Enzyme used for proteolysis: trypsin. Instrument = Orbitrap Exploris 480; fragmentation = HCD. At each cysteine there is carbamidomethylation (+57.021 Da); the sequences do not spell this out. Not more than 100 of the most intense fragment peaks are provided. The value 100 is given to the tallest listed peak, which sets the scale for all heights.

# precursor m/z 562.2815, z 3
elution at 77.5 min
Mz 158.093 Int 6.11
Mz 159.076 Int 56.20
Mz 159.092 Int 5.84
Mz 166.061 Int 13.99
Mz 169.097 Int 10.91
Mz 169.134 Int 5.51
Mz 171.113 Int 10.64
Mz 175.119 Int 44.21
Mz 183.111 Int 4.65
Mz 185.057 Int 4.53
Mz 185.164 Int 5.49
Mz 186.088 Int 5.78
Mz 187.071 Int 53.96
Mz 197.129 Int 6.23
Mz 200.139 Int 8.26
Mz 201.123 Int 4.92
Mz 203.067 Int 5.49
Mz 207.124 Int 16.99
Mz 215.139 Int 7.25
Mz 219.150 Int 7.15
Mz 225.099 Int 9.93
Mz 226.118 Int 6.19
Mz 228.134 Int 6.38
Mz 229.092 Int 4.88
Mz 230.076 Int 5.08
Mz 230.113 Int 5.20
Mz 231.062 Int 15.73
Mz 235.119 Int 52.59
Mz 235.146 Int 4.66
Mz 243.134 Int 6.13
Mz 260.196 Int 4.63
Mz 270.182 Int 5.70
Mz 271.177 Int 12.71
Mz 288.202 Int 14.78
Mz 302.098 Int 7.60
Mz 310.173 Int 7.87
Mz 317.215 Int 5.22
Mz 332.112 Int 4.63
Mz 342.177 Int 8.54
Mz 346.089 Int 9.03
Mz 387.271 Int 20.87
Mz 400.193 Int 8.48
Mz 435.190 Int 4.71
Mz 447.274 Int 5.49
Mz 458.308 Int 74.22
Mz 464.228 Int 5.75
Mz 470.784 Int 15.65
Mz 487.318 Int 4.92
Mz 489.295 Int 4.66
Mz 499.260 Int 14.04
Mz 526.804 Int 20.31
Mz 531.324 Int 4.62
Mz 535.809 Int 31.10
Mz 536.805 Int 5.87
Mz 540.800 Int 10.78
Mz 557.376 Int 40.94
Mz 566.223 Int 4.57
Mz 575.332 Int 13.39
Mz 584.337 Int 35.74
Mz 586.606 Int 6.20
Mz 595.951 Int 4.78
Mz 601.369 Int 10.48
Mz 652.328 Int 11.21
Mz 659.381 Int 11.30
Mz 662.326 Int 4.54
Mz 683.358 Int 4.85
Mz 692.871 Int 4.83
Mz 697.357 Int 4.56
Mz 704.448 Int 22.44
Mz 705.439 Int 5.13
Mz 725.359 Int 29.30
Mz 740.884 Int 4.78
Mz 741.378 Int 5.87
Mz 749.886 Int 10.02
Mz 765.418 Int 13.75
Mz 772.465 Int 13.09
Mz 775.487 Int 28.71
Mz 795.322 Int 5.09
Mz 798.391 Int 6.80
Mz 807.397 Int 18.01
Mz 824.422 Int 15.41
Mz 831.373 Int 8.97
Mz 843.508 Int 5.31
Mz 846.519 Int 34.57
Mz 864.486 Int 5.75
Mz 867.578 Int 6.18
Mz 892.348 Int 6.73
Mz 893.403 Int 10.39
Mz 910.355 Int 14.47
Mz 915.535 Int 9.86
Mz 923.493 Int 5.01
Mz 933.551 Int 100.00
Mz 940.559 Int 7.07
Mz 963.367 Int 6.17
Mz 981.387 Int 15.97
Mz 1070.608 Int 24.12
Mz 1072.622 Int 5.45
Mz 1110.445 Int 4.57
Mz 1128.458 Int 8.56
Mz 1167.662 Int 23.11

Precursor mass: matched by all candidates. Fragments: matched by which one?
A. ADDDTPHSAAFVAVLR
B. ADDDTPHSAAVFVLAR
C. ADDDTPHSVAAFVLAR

It is A, ADDDTPHSAAFVAVLR.

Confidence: confident
Annotation: 158.09: y(1)-NH3, 159.08: a(2), 171.11: internal VA, 175.12: y(1), 187.07: b(2), 203.07: internal DD-CO, 207.12: internal PH-CO, 225.10: internal HS, 230.11: internal SAA, 231.06: internal DD, 235.12: internal PH, 270.18: internal VAV, 271.18: y(2)-NH3, 288.20: y(2), 302.10: b(3), 346.09: internal DDD, 387.27: y(3), 458.31: y(4), 464.23: internal PHSAA, 526.80: y(10)-H2O²⁺, 535.81: y(10)²⁺, 557.38: y(5), 575.33: y(11)-H2O²⁺, 584.34: y(11)²⁺, 704.45: y(6), 740.88: y(14)-H2O²⁺, 741.38: y(14)-NH3²⁺, 749.89: y(14)²⁺, 775.49: y(7), 798.39: y(15)-H2O²⁺, 807.40: y(15)²⁺, 846.52: y(8), 892.35: b(9)-H2O, 910.36: b(9), 915.54: y(9)-H2O, 933.55: y(9), 981.39: b(10), 1070.61: y(10), 1110.45: b(11)-H2O, 1128.46: b(11), 1167.66: y(11)
Probably mixed in: LAPALQALATR [z=2] - 531.32: y(5), 659.38: y(6), 772.47: y(7), 843.51: y(8), 940.56: y(9)